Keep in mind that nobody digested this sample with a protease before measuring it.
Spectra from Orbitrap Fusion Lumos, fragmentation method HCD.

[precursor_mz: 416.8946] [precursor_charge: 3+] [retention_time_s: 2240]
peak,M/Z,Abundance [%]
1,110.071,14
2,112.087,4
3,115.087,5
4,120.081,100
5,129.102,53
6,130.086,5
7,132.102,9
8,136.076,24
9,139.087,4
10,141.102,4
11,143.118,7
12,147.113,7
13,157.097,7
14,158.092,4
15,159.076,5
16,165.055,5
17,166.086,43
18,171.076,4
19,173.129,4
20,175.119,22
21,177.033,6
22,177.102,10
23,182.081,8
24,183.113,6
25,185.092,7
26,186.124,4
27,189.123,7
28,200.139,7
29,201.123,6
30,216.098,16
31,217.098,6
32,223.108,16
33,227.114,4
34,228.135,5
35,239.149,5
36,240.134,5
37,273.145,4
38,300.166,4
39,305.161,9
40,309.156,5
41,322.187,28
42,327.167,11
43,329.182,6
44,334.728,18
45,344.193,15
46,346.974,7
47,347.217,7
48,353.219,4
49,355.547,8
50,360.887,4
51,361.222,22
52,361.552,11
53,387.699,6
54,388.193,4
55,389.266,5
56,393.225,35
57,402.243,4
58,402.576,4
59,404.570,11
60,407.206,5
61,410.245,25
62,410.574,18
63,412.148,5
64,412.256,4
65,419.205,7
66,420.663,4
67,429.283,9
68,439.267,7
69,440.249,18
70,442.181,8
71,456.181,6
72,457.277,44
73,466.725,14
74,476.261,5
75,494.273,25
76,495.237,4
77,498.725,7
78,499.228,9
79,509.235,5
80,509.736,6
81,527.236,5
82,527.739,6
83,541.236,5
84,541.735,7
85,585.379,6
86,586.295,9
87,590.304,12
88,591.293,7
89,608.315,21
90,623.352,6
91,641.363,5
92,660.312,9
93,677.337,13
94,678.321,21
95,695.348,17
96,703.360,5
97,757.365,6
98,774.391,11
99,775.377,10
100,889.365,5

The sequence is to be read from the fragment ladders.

Charge 3+ and m/z 416.8946 put the neutral mass of the precursor at 1247.662 Da.

y series, reading in from the C-terminus, initial value water plus a proton (19.018):
y1 175.119: +156.101 = R
y2 322.187: +147.068 = F
y3 393.225: +71.038 = A
y4 494.273: +101.048 = T
y5 608.315: +114.042 = N
y6 695.348: +87.033 = S
Subtract the last y ion from the whole peptide (MH+): 553.32 = a gap that this step does not resolve

The b-ion series, read from the N-terminus, with a start of 1.007 (one proton):
b 344.193: +343.186 = a gap that this step does not resolve
b 457.277: +113.084 = L/I
b 641.363: +184.086 = tentatively P + S, order unknown

Across the two ladders, b 457.277 to the complement of y 695.348: 97.05 = P

Together the steps give [343.186]LPSNTAFR, with each open stretch written as its mass. I and L are not distinguished.

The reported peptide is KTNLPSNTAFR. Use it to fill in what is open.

343.186: KTN, 343.186 by calculation
Its calculated mass is 1247.662 Da, and the precursor gives 1247.662.

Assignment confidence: near certain
Explained peaks: 112.087: R-17 immonium, 120.081: F immonium, 157.097: internal-PS-28, 158.092: y(1)-17, 175.119: y(1), 185.092: internal-PS, 200.139: internal-NL-28, 216.098: internal-TN, 228.135: internal-NL, 305.161: y(2)-17, 322.187: y(2), 327.167: b(3)-17, 329.182: internal-TNL, 344.193: b(3), 387.699: y(7)-18(2+), 388.193: y(7)-17(2+), 393.225: y(3), 429.283: a(4), 439.267: b(4)-18, 440.249: b(4)-17, 457.277: b(4), 476.261: y(4)-18, 494.273: y(4), 590.304: y(5)-18, 591.293: y(5)-17, 608.315: y(5), 623.352: b(6)-18, 641.363: b(6), 677.337: y(6)-18, 678.321: y(6)-17, 695.348: y(6), 774.391: y(7)-18, 775.377: y(7)-17